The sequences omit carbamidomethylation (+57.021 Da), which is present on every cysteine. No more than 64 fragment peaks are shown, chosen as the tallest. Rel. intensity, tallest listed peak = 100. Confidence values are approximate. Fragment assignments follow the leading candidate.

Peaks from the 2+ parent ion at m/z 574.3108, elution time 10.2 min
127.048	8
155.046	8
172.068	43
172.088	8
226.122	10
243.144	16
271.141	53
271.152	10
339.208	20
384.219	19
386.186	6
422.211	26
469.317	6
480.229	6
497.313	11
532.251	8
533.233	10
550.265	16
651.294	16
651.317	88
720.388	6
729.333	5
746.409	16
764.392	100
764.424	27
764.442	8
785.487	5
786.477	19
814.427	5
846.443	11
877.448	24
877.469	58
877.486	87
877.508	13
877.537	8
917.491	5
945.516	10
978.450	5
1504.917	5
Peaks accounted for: y7 764.392, y6 651.317, y8 877.486, b3 271.141, b2 172.068, y4 422.211, b4 384.219, a3 243.144, y5 550.265, b5 497.313, y5-NH3 533.233, y5-H2O 532.251, b2-NH3 155.046, a5 469.317
Hits:
1. GNVIITQGSMK 99%
Modifications: none
Molecular formula: C48H86N14O16S
Theoretical neutral mass: 1146.6067 Da
Precursor error: +0.3 ppm
Backbone bonds with an ion: 6 of 10
Protein: Lipopolysaccharide export system protein LptA (lptA, A0AAW4DVC2)
Residues: 53-63
Order taken from the database: G1-N2, G8-K11

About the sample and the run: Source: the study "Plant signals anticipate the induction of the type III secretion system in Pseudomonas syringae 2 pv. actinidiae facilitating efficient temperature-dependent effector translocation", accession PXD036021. Source species: Pseudomonas syringae. Sample conditions: material: culture supernatant (secretome); medium: hrp-inducing minimal medium (HIM). Proteins were proteolysed with trypsin. The mass spectrometer was TripleTOF 5600.